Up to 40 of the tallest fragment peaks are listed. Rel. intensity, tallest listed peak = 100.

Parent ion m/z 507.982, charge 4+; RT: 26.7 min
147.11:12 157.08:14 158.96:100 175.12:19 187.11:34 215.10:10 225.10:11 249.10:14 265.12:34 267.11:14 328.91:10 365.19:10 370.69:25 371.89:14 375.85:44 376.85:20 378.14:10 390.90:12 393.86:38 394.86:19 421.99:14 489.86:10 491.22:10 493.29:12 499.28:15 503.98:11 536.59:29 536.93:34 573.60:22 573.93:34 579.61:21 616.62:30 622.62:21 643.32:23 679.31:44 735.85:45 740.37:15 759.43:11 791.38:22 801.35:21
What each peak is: {"y1": 175.12, "y2": 365.19, "y3": 493.29, "y10(2+)": 679.31, "y11(2+)": 735.85, "y12(3+)": 536.59, "y13(3+)": 579.61, "y14(3+)": 622.62, "a2": 265.12, "int(GDKW(+3.99))": 491.22, "y12(3+) M+1": 536.93}
Top hit: YEEHLYERDEGDKW(+3.99)R [very likely]
Calculated monoisotopic mass: 2027.8973 Da
Bonds covered: 8 of 14
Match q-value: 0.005
Protein: Glutathione S-transferase class-mu 26 kDa isozyme (P08515)
Taxon: Schistosoma japonicum
Observed mass: 2027.899 Da
Order taken from the database: Y6-D12

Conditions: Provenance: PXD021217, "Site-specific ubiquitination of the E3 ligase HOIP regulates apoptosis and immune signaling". Sample source (organism): Homo sapiens. Recorded for this sample: strain: HEK293T; material: cells; extract: GST-linear TUBE pulldown, in-gel tryptic digest. The digestion used trypsin. Fragmentation by HCD; spectra measured on Q Exactive.